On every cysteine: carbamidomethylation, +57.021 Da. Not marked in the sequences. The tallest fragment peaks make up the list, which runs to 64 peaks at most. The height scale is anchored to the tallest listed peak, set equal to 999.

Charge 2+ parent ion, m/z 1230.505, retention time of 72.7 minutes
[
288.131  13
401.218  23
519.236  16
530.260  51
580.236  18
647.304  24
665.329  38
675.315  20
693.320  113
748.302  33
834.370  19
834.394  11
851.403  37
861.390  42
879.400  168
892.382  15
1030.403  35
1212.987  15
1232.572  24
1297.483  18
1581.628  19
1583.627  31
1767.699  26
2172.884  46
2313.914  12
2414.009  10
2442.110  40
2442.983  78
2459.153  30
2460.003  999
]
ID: TWIEYWPTSDECNMQDQEK
Posterior probability: 0.99
Modified residues: only the fixed ones
Calculated monoisotopic mass: 2459.0046 Da
Matched intensity: 84%
Cleavages seen: 9 of 18
Observed mass: 2458.995 Da
Order not shown by the fragments: T1-W2, P7-C12, N13-M14, D16-E18
Assigned peaks:
288.131	b2
401.218	b3
519.236	y4
530.260	b4
647.304	y5
665.329	a5
675.315	b5-H2O
693.320	b5
851.403	a6
861.390	b6-H2O
879.400	b6
892.382	y7
1030.403	y16^2+
1581.628	y13
1767.699	y14
2172.884	y17
2313.914	b18
2460.003	precursor

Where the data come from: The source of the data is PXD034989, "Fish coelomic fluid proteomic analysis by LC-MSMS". The study characterises the proteome of rainbow trout coelomic fluid and looks for proteins that explain why salmonid eggs stay viable after ovulation. Coelomic fluid from three salmonid species was compared with ovarian fluid from non-salmonid fishes. Rainbow trout coelomic fluid was also fractionated by gel filtration and anion exchange, and the fractions that preserved egg viability were analysed. The digest was prepared with trypsin. MS used: timsTOF Pro.